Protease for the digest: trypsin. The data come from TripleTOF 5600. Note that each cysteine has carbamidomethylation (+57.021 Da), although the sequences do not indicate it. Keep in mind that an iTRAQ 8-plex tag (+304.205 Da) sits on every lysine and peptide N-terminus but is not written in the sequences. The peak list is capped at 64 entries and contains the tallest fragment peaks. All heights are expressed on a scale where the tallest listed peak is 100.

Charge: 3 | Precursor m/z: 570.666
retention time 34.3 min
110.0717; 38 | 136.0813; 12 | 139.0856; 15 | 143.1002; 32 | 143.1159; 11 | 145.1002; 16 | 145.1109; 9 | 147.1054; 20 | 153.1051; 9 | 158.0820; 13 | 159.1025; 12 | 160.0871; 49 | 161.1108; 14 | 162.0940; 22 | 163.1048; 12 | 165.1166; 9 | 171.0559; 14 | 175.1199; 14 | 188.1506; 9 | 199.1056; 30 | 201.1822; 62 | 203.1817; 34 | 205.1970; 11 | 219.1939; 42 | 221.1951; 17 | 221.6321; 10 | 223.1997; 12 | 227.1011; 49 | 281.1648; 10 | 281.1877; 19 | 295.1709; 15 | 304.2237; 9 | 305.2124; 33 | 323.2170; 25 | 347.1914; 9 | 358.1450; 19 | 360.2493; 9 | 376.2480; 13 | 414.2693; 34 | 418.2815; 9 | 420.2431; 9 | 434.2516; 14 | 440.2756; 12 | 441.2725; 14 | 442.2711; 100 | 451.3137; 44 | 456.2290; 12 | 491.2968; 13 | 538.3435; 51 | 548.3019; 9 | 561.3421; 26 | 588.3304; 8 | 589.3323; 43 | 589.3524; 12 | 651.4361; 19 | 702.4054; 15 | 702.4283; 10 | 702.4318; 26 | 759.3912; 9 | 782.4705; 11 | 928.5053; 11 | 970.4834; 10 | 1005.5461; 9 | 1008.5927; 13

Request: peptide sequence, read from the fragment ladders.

In neutral form, the 3+ precursor at m/z 570.666 has a mass of 1708.976 Da.

The y ladder begins at 19.018 (water plus a proton) and is read from the C-terminus:
y1 451.3137: +432.2959 = K(+304.21)
y2 538.3435: +87.0298 = S
y3 651.4361: +113.0926 = L/I
y4 782.4705: +131.0344 = M
Beyond the last y ion, up to the whole peptide (MH+): 927.51 = a gap, not read here

Beginning at a proton (1.007), read the b ions from the N-terminus:
b1 442.2711: +441.2638 = H with the terminal +304.21
b2 589.3323: +147.0612 = F
b3 702.4283: +113.0960 = L/I
b5 928.5053: +226.0770 = a gap (could be E + P, in either order)

These singly charged ions give only part of the sequence: HFL<226.0770>MLSK. I and L are not distinguished.

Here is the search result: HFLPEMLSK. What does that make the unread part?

226.0770 = PE (calculated 226.095)
Its calculated mass is 1708.980 Da, and the precursor gives 1708.976.

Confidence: 99%
Annotated peaks:
451.3137  y1 +K
538.3435  y2 +S
651.4361  y3 +L
782.4705  y4 +M
442.2711  b1 +H
589.3323  b2 +F
295.1709  b2^2
702.4283  b3 +L
928.5053  b5 +PE
414.2693  a1
561.3421  a2
110.0717  imm H
305.2124  whole tag